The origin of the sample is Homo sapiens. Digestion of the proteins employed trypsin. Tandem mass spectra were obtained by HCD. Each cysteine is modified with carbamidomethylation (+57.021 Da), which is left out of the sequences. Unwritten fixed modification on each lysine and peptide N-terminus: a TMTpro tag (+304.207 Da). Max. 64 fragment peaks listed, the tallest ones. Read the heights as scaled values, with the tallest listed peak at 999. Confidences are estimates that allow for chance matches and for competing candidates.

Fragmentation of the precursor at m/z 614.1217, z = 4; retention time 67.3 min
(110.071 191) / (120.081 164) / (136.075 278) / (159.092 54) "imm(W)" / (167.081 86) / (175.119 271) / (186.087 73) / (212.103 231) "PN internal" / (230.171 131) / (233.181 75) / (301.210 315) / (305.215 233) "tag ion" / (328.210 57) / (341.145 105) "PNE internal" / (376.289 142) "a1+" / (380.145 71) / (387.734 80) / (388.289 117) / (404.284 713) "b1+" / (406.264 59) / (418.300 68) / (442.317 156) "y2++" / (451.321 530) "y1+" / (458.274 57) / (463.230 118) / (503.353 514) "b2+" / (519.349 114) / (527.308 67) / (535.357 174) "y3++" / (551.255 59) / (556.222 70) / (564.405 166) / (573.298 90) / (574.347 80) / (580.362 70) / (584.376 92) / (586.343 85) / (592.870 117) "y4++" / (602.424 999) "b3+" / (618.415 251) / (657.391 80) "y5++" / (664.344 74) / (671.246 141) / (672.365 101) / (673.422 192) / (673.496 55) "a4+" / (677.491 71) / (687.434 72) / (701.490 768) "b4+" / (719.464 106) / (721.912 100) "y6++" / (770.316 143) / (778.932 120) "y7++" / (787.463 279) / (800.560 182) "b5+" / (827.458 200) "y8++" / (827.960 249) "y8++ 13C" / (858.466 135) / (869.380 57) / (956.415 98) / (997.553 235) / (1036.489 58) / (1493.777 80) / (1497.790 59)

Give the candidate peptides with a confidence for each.
VVVVVPNEEDWKK (99%)